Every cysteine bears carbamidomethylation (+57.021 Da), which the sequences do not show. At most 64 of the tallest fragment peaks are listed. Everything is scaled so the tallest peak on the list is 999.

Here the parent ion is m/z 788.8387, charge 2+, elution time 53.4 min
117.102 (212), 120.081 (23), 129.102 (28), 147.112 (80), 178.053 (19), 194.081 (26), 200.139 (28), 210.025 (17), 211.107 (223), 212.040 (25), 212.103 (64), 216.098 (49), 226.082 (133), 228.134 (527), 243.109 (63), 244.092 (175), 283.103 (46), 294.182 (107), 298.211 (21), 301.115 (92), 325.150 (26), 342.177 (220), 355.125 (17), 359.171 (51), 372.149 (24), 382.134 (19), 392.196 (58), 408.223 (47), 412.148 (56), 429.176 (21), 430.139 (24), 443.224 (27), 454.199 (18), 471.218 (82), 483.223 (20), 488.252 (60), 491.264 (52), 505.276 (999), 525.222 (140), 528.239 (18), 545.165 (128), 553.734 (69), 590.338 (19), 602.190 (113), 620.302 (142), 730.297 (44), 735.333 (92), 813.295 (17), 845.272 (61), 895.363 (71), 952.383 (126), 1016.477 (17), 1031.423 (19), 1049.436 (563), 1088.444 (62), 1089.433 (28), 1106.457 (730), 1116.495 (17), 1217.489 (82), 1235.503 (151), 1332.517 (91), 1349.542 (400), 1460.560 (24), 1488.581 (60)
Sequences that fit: {"VQNEGPGCDDPNFK": "99%"}
Chemical formula: C65H97N19O25S
Monoisotopic mass: 1575.6624 Da
Precursor mass error: +0.3 ppm
Explained intensity: 88%
Bond coverage: 12 of 13
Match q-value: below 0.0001
Species: Pseudomonas aeruginosa
Observed mass: 1575.663 Da
Stretches of unproven order: V1-Q2
Peak labels: imm(F) at 120.081, y1-H2O at 129.102, y1 at 147.112, a2 at 200.139, b2-NH3 at 211.107, int PN at 212.103, int NE-CO at 216.098, int NE-H2O at 226.082, b2 at 228.134, int QN at 243.109, int NE at 244.092, int NEG-H2O at 283.103, y2 at 294.182, int NEG at 301.115, b3-NH3 at 325.150, b3 at 342.177, int PNF at 359.171, int QNE at 372.149, y3 at 408.223, int QNEG at 429.176, int PGCD at 430.139, a4 at 443.224, b4 at 471.218, y4-NH3 at 488.252, y4 at 505.276, y9++ at 525.222, b5 at 528.239, int PGCDD at 545.165, y10++ at 553.734, y5 at 620.302, y13-H2O++ at 730.297, y6 at 735.333, y7 at 895.363, y8 at 952.383, y9-H2O at 1031.423, y9 at 1049.436, y10-H2O at 1088.444, y10-NH3 at 1089.433, y10 at 1106.457, y11-H2O at 1217.489, y11 at 1235.503, y12-NH3 at 1332.517, y12 at 1349.542, y13-NH3 at 1460.560

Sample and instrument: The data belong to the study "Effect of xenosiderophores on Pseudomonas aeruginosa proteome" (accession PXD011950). The sample analysed here came from Pseudomonas aeruginosa PAO1. The sample: strain: PAO1; material: cell lysate; medium: iron-starvation medium. Digestion of the proteins employed trypsin. The instrument was Q Exactive.